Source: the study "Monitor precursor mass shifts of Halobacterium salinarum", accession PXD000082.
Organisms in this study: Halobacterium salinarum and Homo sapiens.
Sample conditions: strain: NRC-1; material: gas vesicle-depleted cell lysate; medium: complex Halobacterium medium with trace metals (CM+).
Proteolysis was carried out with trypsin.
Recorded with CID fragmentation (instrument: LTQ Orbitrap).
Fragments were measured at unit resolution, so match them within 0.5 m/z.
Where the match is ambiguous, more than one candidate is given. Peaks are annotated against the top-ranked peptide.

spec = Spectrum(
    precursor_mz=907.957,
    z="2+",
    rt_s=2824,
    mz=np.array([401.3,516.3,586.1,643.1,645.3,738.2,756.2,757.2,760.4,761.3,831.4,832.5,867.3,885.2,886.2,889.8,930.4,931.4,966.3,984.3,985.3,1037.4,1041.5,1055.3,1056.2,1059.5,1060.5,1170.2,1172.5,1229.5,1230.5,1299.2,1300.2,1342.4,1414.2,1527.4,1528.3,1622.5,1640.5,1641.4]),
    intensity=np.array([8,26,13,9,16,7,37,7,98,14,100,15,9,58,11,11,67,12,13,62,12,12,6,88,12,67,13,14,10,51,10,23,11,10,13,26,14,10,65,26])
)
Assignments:
401.3	y3
516.3	y4
645.3	y5
760.4	y6
831.4	y7
930.4	y8
1059.5	y9
1172.5	y10
1229.5	y11
1342.4	y12
586.1	b5
643.1	b6
756.2	b7
885.2	b8
984.3	b9
1055.3	b10
1170.2	b11
1299.2	b12
1414.2	b13
1527.4	b14
1640.5	b15
1041.5	y9-H2O
738.2	b7-H2O
867.3	b8-H2O
966.3	b9-H2O
1037.4	b10-H2O
1622.5	b15-H2O
757.2	b7 13C
761.3	y6 13C
832.5	y7 13C
886.2	b8 13C
931.4	y8 13C
985.3	b9 13C
1056.2	b10 13C
1060.5	y9 13C
1230.5	y11 13C
1300.2	b12 13C
1528.3	b14 13C
1641.4	b15 13C
Top candidate: DLDELGLEVADEDLIR
Confidence: very strong
Chemical formula: C77H127N19O31
Calculated monoisotopic mass: 1813.8945 Da
Cleavages seen: 12 of 15
Protein's organism: Halobacterium salinarum
Measured neutral mass: 1813.899 Da